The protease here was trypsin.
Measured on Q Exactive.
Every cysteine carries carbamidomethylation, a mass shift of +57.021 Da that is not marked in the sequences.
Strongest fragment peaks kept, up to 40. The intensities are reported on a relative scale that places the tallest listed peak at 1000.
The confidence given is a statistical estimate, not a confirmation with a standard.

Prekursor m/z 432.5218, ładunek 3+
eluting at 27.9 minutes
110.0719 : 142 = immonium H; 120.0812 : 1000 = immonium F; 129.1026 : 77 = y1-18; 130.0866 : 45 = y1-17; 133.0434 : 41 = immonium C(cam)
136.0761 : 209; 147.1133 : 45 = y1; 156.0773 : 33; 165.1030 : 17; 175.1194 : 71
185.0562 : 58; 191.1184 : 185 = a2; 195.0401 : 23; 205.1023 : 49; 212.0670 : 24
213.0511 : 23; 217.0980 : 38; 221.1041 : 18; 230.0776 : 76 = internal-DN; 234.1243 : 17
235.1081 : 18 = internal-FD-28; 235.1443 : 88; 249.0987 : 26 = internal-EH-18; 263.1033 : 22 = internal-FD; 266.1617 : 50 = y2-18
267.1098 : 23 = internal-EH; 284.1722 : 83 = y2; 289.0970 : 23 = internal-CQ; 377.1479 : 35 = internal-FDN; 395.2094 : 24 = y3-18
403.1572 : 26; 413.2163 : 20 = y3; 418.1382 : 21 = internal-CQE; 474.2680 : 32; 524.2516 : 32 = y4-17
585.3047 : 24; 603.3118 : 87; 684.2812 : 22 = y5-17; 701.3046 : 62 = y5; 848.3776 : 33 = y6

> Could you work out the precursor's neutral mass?
First m/z − 1.00728, then × 3: 1294.544 Da.

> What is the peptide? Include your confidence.
AFDNFCQEHK
Est. probability: 0.99

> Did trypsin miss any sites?
No site was missed.

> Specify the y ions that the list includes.
y1, y2, y3, y5 and y6.

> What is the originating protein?
AAA+ ATPase domain-containing protein (HMPREF9195_00777, A0AA87TGV9, Treponema medium), residues 387 to 396.

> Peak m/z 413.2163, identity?
It is y3 at m/z 413.2163: the last 3 residues (EHK), charge 1+.